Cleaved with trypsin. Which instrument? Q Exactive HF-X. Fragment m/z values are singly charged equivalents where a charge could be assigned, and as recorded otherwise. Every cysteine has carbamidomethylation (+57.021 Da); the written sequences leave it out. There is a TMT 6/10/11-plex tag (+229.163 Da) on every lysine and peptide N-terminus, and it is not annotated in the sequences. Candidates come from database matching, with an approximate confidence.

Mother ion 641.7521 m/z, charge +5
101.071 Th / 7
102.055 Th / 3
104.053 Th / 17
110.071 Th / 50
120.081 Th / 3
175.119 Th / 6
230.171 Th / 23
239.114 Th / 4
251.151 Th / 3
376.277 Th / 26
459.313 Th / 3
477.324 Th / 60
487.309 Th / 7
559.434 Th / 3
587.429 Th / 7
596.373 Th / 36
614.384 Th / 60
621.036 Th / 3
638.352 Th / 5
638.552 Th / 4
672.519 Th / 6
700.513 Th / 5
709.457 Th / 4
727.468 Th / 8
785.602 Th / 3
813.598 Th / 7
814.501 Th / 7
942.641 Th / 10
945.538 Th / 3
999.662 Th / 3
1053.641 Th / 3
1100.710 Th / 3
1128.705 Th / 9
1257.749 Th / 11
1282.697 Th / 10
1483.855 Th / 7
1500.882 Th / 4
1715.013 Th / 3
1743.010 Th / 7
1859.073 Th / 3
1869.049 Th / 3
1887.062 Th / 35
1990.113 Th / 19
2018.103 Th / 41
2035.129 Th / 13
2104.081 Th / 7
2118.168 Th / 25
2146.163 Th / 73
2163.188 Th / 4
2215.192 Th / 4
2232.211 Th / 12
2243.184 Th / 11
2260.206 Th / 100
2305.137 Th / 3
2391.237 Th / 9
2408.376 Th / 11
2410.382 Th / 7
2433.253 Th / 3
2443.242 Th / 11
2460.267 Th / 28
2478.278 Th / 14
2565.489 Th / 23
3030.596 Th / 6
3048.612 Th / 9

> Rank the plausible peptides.
KLLEGEESRLESGMQNMSIHTK
Posterior probability: 0.99
Next best: n/a

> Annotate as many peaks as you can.
101.071 -> immonium Q; 102.055 -> immonium E; 104.053 -> immonium M; 110.071 -> immonium H; 230.171 -> whole tag; 239.114 -> internal-HT; 251.151 -> internal-IH; 376.277 -> y1; 459.313 -> y2-H2O; 477.324 -> y2; 559.434 -> a1; 587.429 -> b1; 596.373 -> y3-H2O; 614.384 -> y3; 638.352 -> parent-NH3^5+; 638.552 -> parent-NH3^5+ isotope; 672.519 -> a2; 700.513 -> b2; 709.457 -> y4-H2O; 727.468 -> y4; 785.602 -> a3; 813.598 -> b3; 814.501 -> y5; 942.641 -> b4; 945.538 -> y6; 999.662 -> b5; 1100.710 -> a6; 1128.705 -> b6; 1257.749 -> b7; 1483.855 -> b9-NH3; 1500.882 -> b9; 1715.013 -> a11; 1743.010 -> b11; 1859.073 -> a13; 1869.049 -> b13-H2O; 1887.062 -> b13; 1990.113 -> a14; 2018.103 -> b14; 2118.168 -> a15; 2146.163 -> b15; 2232.211 -> a16; 2243.184 -> b16-NH3; 2260.206 -> b16; 2391.237 -> b17; 2460.267 -> b18-H2O; 2478.278 -> b18